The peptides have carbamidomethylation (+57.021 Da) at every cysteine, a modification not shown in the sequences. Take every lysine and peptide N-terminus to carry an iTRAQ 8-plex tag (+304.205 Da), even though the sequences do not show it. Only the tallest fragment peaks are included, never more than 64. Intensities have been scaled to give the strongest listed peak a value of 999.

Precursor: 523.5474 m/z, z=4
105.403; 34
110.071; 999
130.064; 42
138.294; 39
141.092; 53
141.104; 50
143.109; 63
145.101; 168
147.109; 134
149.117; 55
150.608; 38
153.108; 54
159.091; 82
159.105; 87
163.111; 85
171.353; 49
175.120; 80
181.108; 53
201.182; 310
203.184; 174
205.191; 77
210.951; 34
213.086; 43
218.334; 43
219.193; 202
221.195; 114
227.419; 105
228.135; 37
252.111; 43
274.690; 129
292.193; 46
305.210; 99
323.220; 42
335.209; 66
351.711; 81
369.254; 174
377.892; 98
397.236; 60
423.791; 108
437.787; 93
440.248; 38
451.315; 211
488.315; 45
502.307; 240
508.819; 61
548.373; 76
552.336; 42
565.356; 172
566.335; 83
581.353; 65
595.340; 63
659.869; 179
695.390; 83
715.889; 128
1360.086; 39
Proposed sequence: KHEWEAHNK
Confidence: 99%
Mods: only the fixed ones
Elemental formula: C73[13C]21H147N26[15N]3O24
Monoisotopic mass: 2090.1789 Da
Precursor error: -8.8 ppm
Share of listed intensity explained: 46%
Bond coverage: 8 of 8
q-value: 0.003
Protein: Spectrin beta chain (SPTBN1, A0A8C2XT25)
Protein's organism: Capra hircus
Order not shown by the fragments: none
Fragment ions:
105.403; 34 ?
110.071; 999 immonium H
130.064; 42 ?
138.294; 39 ?
141.092; 53 ?
141.104; 50 ?
143.109; 63 ?
145.101; 168 ?
147.109; 134 ?
149.117; 55 ?
150.608; 38 ?
153.108; 54 ?
159.091; 82 immonium W
159.105; 87 ?
163.111; 85 ?
171.353; 49 ?
175.120; 80 ?
181.108; 53 ?
201.182; 310 ?
203.184; 174 ?
205.191; 77 ?
210.951; 34 ?
213.086; 43 ?
218.334; 43 ?
219.193; 202 ?
221.195; 114 ?
227.419; 105 ?
228.135; 37 ?
252.111; 43 ?
274.690; 129 ?
292.193; 46 b2+++
305.210; 99 whole tag
323.220; 42 ?
335.209; 66 b3+++
351.711; 81 y3++
369.254; 174 b1++
377.892; 98 ?
397.236; 60 b4+++
423.791; 108 ?
437.787; 93 b2++
440.248; 38 b5+++
451.315; 211 y1+
488.315; 45 ?
502.307; 240 b3++
508.819; 61 ?
548.373; 76 ?
552.336; 42 ?
565.356; 172 y2+
566.335; 83 ?
581.353; 65 ?
595.340; 63 b4++
659.869; 179 b5++
695.390; 83 b6++
715.889; 128 ?
1360.086; 39 ?

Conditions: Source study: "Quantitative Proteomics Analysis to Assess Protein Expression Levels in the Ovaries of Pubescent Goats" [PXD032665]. Organism: Capra hircus. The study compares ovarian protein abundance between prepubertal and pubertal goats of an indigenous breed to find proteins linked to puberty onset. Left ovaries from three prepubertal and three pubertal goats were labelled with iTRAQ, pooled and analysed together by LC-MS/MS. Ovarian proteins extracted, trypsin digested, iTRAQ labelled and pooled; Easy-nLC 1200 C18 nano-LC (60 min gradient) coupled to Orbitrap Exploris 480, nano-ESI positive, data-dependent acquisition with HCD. Conditions of this sample: strain: Anhui white goat; material: ovary; itraq mix: prepubertal and pubertal ovaries. Digestion enzyme: trypsin.